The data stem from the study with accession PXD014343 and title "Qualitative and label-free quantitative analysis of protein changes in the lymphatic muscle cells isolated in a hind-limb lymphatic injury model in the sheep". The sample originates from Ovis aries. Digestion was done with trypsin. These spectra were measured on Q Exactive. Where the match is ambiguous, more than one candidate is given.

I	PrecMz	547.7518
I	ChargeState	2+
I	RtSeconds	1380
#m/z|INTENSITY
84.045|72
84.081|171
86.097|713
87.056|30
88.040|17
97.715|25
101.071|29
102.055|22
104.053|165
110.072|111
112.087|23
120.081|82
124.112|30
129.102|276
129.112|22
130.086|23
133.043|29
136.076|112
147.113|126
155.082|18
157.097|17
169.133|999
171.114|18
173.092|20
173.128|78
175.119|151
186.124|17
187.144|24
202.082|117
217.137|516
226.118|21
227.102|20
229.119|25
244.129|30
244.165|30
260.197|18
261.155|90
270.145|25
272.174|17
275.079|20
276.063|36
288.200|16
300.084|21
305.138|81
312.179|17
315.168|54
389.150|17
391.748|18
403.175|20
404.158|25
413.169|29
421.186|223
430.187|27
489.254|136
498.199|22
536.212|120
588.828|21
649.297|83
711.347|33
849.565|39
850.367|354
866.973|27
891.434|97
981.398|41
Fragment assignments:
147.11 → y1 +K
261.16 → y2 +N
421.19 → y3 +C(+57.02)
536.21 → y4 +D
649.30 → y5 +L
850.37 → y7 +SN
129.10 → y1-H2O
130.09 → y1-NH3
244.13 → y2-NH3
403.18 → y3-H2O
404.16 → y3-NH3
217.14 → a2
202.08 → int(SN)
229.12 → int(LD)
275.08 → int(C(+57.02)N)
276.06 → int(DC(+57.02))
315.17 → int(SNL)
389.15 → int(LDC(+57.02))
84.08 → immonium K-NH3
86.10 → immonium L/I
87.06 → immonium N
88.04 → immonium D
104.05 → immonium M
133.04 → immonium C(cam)
Suggested sequence: LMSNLDC(+57.02)NK, probability 0.99
Matched intensity: 56%
From protein: Protein S100 (JEQ12_000901, A0A6P3DZN7)
Species: Ovis aries